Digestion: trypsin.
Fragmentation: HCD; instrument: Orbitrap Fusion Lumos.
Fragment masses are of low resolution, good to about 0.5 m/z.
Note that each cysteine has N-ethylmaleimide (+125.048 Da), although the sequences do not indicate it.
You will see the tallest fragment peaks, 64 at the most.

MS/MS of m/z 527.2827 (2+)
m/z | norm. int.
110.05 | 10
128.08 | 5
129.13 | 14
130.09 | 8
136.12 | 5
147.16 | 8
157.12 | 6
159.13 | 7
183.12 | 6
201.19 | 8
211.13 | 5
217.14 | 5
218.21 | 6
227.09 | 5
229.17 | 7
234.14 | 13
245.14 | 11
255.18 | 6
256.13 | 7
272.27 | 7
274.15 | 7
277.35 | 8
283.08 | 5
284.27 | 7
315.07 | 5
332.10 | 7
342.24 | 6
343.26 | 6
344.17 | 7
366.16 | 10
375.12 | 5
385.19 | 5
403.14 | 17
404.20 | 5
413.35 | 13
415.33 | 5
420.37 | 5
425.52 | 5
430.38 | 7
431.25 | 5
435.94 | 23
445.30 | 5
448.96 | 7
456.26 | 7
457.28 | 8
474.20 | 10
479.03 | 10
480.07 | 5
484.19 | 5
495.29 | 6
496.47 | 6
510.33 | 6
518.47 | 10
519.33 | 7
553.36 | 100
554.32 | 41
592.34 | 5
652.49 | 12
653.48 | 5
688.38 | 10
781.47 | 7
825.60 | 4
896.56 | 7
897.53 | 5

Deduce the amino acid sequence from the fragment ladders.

Charge 2+ and m/z 527.2827 put the neutral mass of the precursor at 1052.551 Da.

Take water plus a proton (19.018) as the start and read the y series from the C-terminus:
y1 147.16: +128.14 = K/Q
y2 234.14: +86.98 = S
y 688.38: +454.24 = a stretch that the mass alone does not identify
y 896.56: +208.18 = a gap that fits A + H (order open)
How far from the last y ion to MH+? 157.00 = a stretch that the mass alone does not identify

b series (read from the N-terminus; start 1.007, a proton):
b 229.17: +228.16 = a stretch that the mass alone does not identify
b 366.16: +136.99 = H
b 592.34: +226.18 = a gap that fits E + P, or L/I + L/I (order open)

b 229.17 plus y 896.56 differs from the neutral mass plus two protons by 71.16 = A
b 592.34 plus y 234.14 differs from the neutral mass plus two protons by 228.09 = a stretch that the mass alone does not identify

From these steps alone: [gap 157.00]AH[gap 226.18][gap 228.09]S(K/Q).

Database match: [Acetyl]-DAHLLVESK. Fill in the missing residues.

157.00: [Acetyl]-D, 157.038 by calculation
226.18: LL, 226.168 by calculation
228.09: VE, 228.111 by calculation
Calculated mass 1052.550 Da; observed 1052.551 Da.

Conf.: 85%
Explained peaks: 110.05 immonium H | 129.13 y_1-H2O | 147.16 y_1 | 201.19 a_2 | 211.13 b_2-H2O | 217.14 y_2-NH3 | 229.17 b_2 | 234.14 y_2 | 366.16 b_3 | 413.35 y_7++ | 518.47 precursor-H2O++ | 592.34 b_5 | 688.38 y_6 | 896.56 y_8 | 897.53 y_8 13C